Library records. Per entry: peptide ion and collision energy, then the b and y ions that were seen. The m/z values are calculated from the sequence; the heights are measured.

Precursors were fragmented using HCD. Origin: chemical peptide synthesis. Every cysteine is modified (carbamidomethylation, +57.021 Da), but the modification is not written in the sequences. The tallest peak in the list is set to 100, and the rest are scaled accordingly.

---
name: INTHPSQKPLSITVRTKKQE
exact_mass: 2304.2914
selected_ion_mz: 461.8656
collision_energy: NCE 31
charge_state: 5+
data:
- [148.060, 17, "y1"]
- [228.134, 7, "b2"]
- [233.624, 3, "b4^2"]
- [276.119, 13, "y2"]
- [329.182, 2, "b3"]
- [395.233, 1, "y6^2"]
- [404.214, 12, "y3"]
- [444.767, 2, "y7^2"]
- [466.241, 4, "b4"]
- [467.280, 76, "y12^3"]
- [495.291, 43, "y8^2"]
- [502.270, 3, "b9^2"]
- [509.979, 5, "y13^3"]
- [532.309, 2, "y4"]
- [551.833, 10, "y9^2"]
- [552.665, 1, "y14^3"]
- [558.321, 1, "b15^3"]
- [581.676, 14, "y15^3"]
- [595.349, 59, "y10^2"]
- [614.027, 98, "y16^3"]
- [633.357, 2, "y5"]
- [651.891, 26, "y11^2"]
- [659.713, 15, "y17^3"]
- [693.395, 3, "y18^3"]
- [700.417, 100, "y12^2"]
- [764.464, 8, "y13^2"]
- [789.458, 2, "y6"]
- [828.494, 2, "y14^2"]
- [872.010, 4, "y15^2"]
- [888.526, 2, "y7"]
- [920.536, 4, "y16^2"]
- [989.574, 6, "y8"]
- [1102.658, 2, "y9"]
- [1189.690, 6, "y10"]
- [1302.774, 1, "y11"]
- [1399.827, 2, "y12"]

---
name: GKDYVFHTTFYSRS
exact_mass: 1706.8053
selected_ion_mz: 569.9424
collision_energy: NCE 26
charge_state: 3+
data:
- [186.124, 46, "b2"]
- [301.151, 15, "b3"]
- [349.183, 4, "y3"]
- [424.208, 24, "b7^2"]
- [431.209, 1, "y7^2"]
- [464.214, 4, "b4"]
- [474.732, 19, "b8^2"]
- [499.738, 16, "y8^2"]
- [512.246, 13, "y4"]
- [525.256, 7, "b9^2"]
- [563.282, 4, "b5"]
- [573.272, 19, "y9^2"]
- [598.790, 3, "b10^2"]
- [622.807, 12, "y10^2"]
- [659.315, 19, "y5"]
- [704.338, 26, "y11^2"]
- [710.351, 7, "b6"]
- [760.362, 24, "y6"]
- [761.852, 100, "y12^2"]
- [847.410, 4, "b7"]
- [861.410, 24, "y7"]
- [998.469, 4, "y8"]
- [1145.537, 3, "y9"]

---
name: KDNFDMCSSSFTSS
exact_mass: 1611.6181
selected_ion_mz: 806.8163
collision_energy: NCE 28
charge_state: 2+
data:
- [193.082, 100, "y2"]
- [244.129, 13, "b2"]
- [294.130, 52, "y3"]
- [505.241, 14, "b4"]
- [620.267, 32, "b5"]
- [710.779, 55, "b12^2"]
- [751.308, 48, "b6"]
- [862.325, 14, "y8"]
- [911.339, 36, "b7"]
- [998.371, 23, "b8"]
- [1085.403, 36, "b9"]
- [1172.435, 57, "b10"]
- [1319.503, 38, "b11"]
- [1420.551, 22, "b12"]

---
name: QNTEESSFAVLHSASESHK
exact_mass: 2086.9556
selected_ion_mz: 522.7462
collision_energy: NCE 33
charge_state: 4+
data:
- [147.113, 35, "y1"]
- [243.109, 9, "b2"]
- [284.172, 10, "y2"]
- [344.156, 5, "b3"]
- [371.204, 12, "y3"]
- [441.707, 49, "y8^2"]
- [473.199, 17, "b4"]
- [498.249, 46, "y9^2"]
- [547.783, 39, "y10^2"]
- [583.302, 100, "y11^2"]
- [587.278, 12, "y5"]
- [602.242, 21, "b5"]
- [656.836, 42, "y12^2"]
- [658.315, 19, "y6"]
- [700.352, 28, "y13^2"]
- [743.868, 13, "y14^2"]
- [745.348, 59, "y7"]
- [776.306, 4, "b7"]
- [808.389, 12, "y15^2"]
- [882.406, 43, "y8"]
- [995.490, 19, "y9"]

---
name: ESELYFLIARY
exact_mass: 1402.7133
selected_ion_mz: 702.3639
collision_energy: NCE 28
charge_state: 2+
data:
- [182.081, 3, "y1"]
- [217.082, 7, "b2"]
- [338.182, 10, "y2"]
- [346.124, 30, "b3"]
- [409.219, 32, "y3"]
- [459.209, 12, "b4"]
- [522.303, 39, "y4"]
- [611.827, 2, "b10^2"]
- [622.272, 7, "b5"]
- [635.388, 47, "y5"]
- [769.340, 4, "b6"]
- [782.456, 100, "y6"]
- [882.424, 3, "b7"]
- [945.519, 86, "y7"]
- [1058.603, 23, "y8"]
- [1187.646, 8, "y9"]
- [1274.678, 2, "y10"]

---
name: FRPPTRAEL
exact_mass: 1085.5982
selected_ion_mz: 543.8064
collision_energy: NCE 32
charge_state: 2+
data:
- [132.102, 3, "y1"]
- [304.177, 40, "b2"]
- [343.695, 2, "y6^2"]
- [378.219, 7, "b6^2"]
- [392.222, 21, "y7^2"]
- [413.738, 2, "b7^2"]
- [470.272, 2, "y8^2"]
- [478.259, 11, "b8^2"]
- [599.330, 2, "b5"]
- [686.383, 8, "y6"]
- [783.436, 100, "y7"]

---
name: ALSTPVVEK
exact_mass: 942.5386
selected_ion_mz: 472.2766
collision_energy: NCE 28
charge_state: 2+
data:
- [147.113, 3, "y1"]
- [185.128, 32, "b2"]
- [272.160, 4, "b3"]
- [276.155, 5, "y2"]
- [286.176, 6, "y5^2"]
- [375.224, 11, "y3"]
- [474.292, 2, "y4"]
- [571.345, 46, "y5"]
- [672.393, 13, "y6"]
- [759.425, 100, "y7"]
- [872.509, 2, "y8"]

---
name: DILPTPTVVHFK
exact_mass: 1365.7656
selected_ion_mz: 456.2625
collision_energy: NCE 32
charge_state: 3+
data:
- [147.113, 13, "y1"]
- [229.118, 83, "b2"]
- [265.658, 2, "y4^2"]
- [294.181, 19, "y2"]
- [342.202, 7, "b3"]
- [365.716, 1, "y6^2"]
- [414.242, 74, "y7^2"]
- [431.240, 34, "y3"]
- [439.255, 3, "b4"]
- [464.766, 11, "y8^2"]
- [513.293, 8, "y9^2"]
- [530.309, 19, "y4"]
- [569.835, 4, "y10^2"]
- [629.377, 19, "y5"]
- [730.425, 24, "y6"]
- [827.477, 100, "y7"]
- [928.525, 14, "y8"]
- [1025.578, 3, "y9"]

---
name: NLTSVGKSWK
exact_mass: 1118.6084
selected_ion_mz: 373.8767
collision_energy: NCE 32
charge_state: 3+
data:
- [147.113, 46, "y1"]
- [210.616, 4, "y3^2"]
- [228.134, 8, "b2"]
- [274.663, 4, "y4^2"]
- [303.174, 37, "y5^2"]
- [333.192, 27, "y2"]
- [352.708, 24, "y6^2"]
- [396.224, 34, "y7^2"]
- [420.224, 67, "y3"]
- [446.748, 25, "y8^2"]
- [503.290, 2, "y9^2"]
- [548.319, 9, "y4"]
- [605.341, 100, "y5"]
- [704.409, 33, "y6"]
- [791.441, 22, "y7"]
- [892.489, 5, "y8"]

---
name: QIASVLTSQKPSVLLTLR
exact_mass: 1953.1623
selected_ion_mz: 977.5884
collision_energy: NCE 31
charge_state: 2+
data:
- [175.119, 9, "y1"]
- [242.150, 15, "b2"]
- [313.187, 15, "b3"]
- [389.251, 9, "y3"]
- [400.219, 11, "b4"]
- [499.287, 11, "b5"]
- [502.335, 4, "y4"]
- [612.372, 9, "b6"]
- [615.419, 11, "y5"]
- [671.906, 6, "y12^2"]
- [728.448, 13, "y13^2"]
- [777.983, 9, "y14^2"]
- [821.499, 15, "y15^2"]
- [857.017, 23, "y16^2"]
- [898.572, 100, "y8"]
- [1026.667, 32, "y9"]
- [1154.726, 17, "y10"]
- [1241.758, 36, "y11"]
- [1342.805, 49, "y12"]
- [1455.889, 32, "y13"]
- [1554.958, 6, "y14"]
- [1641.990, 4, "y15"]
- [1713.027, 4, "y16"]

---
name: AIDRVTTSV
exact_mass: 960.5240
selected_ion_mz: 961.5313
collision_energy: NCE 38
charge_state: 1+
data:
- [185.128, 80, "b2"]
- [205.118, 12, "y2"]
- [300.155, 35, "b3"]
- [456.257, 100, "b4"]
- [555.325, 10, "b5"]
- [662.383, 98, "y6"]
- [757.420, 8, "b7"]
- [844.452, 30, "b8"]